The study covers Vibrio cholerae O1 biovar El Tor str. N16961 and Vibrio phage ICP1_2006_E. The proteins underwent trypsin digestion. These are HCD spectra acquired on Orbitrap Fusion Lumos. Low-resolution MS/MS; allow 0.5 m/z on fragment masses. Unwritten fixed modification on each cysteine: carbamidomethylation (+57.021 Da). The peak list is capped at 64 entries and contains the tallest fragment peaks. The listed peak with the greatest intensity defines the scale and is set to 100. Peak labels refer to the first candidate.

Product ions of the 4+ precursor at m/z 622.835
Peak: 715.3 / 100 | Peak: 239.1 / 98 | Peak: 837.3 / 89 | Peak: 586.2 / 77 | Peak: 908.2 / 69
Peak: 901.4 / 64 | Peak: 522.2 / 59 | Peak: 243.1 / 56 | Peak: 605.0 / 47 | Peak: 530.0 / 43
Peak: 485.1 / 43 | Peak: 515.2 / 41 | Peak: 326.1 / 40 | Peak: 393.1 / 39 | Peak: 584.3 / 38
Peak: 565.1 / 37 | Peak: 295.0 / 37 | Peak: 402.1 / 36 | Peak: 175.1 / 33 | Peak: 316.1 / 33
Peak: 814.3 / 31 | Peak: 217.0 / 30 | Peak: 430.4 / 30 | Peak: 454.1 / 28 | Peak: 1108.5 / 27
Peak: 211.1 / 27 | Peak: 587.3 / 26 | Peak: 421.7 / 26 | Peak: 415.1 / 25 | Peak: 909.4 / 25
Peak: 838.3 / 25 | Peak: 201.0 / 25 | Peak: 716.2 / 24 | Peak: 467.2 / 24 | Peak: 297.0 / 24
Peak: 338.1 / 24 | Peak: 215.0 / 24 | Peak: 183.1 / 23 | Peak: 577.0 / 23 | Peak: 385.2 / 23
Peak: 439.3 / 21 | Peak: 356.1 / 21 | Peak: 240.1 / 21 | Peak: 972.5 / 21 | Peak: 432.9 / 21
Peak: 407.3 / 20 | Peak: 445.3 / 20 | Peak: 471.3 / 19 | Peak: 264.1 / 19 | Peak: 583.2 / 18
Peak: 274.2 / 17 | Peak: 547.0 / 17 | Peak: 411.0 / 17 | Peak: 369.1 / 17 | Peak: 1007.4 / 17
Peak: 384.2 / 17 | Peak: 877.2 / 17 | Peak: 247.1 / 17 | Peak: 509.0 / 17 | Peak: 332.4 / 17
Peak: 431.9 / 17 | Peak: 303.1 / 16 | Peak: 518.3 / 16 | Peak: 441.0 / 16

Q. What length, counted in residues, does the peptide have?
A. 23 amino acid residues.

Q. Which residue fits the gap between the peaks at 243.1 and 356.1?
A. The gap is 113.0, which matches leucine or isoleucine (L/I), residue mass 113.1.

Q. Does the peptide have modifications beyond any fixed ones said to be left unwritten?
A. Nope.

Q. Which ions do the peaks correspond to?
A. y1 = 175.1 | y3 = 393.1 | y4 = 522.2 | y7 = 837.3 | y8 = 908.2 | y9 = 1007.4 | y10 = 1108.5 | b2 = 243.1 | b3 = 356.1 | b4 = 485.1 | b5 = 584.3 | b3-H2O = 338.1 | b4-H2O = 467.2 | a2 = 215.0 | y7 isotope = 838.3 | y8 isotope = 909.4

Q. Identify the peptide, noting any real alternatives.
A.
1. EIIEVPFAPLDGVTVASEVEAFR 0.99

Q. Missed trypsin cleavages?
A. Zero missed sites.